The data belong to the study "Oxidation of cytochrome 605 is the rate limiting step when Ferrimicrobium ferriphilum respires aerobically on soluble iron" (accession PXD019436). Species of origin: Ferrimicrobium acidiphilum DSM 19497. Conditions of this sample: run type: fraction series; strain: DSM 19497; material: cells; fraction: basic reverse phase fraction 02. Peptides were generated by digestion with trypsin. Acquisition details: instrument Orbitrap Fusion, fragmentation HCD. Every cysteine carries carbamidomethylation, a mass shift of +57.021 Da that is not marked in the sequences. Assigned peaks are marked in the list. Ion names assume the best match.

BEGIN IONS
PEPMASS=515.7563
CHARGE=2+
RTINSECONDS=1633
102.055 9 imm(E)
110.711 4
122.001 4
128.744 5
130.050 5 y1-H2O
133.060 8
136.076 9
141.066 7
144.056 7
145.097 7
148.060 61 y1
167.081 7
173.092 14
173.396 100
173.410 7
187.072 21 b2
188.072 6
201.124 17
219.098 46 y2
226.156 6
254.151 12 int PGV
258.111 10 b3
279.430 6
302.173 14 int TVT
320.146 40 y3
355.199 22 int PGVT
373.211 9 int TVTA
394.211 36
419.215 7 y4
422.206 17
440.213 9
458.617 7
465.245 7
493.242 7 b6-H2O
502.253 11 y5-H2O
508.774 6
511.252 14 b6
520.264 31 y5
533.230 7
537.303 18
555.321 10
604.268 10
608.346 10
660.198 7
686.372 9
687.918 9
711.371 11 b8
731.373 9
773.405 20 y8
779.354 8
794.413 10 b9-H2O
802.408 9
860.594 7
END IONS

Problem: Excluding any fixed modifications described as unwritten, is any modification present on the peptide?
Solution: No, none.

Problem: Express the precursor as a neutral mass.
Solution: With 1.00728 as the proton mass, (m/z − 1.00728) × 2 = 1029.498 Da.

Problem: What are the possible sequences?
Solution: ADAPGVTVTAE
Match confidence: almost certain, 99%

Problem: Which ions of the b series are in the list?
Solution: b2, b3, b6 and b8.

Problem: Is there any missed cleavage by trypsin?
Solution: None were missed.